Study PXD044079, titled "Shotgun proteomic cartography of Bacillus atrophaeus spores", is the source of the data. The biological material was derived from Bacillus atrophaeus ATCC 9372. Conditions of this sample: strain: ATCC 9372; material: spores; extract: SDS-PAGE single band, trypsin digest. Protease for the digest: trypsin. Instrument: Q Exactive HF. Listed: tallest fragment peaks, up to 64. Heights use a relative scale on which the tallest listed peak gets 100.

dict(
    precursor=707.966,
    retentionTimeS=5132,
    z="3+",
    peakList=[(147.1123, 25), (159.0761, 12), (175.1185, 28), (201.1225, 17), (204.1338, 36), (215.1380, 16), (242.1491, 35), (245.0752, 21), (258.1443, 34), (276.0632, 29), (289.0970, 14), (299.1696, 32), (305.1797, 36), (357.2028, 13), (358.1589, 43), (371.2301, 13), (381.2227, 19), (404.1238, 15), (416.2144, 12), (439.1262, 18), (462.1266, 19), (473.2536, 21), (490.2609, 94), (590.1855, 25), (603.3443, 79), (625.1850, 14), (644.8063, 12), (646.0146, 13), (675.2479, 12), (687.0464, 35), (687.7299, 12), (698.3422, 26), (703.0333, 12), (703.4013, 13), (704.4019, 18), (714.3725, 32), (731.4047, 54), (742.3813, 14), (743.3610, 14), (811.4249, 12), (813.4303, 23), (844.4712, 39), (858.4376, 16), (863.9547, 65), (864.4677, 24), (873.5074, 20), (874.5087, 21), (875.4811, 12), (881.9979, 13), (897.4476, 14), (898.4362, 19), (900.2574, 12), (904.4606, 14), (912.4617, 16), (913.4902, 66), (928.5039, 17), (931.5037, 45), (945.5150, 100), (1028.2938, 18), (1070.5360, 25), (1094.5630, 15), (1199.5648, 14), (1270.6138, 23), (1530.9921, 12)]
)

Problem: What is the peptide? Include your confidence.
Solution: GAC(cam)DADYC(cam)DYSLQIGQTGK 0.99

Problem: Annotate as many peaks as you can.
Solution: 147.1123 y1, 204.1338 y2, 289.0970 b3, 299.1696 int(QIG), 305.1797 y3, 357.2028 y7-H2O++, 404.1238 b4, 416.2144 y4-NH3, 439.1262 int(DYC(cam)), 462.1266 int(C(cam)DAD), 490.2609 y5, 590.1855 b6, 603.3443 y6, 714.3725 y7-NH3, 731.4047 y7, 931.5037 y9, 1028.2938 b9, 1094.5630 y10
Likely interfering peptide: SAVLLAGLQAEGTTTVTEPHK/3 at m/z 708.38, with 159.0761 b2, 258.1443 b3, 371.2301 b4, 381.2227 y3, 811.4249 y7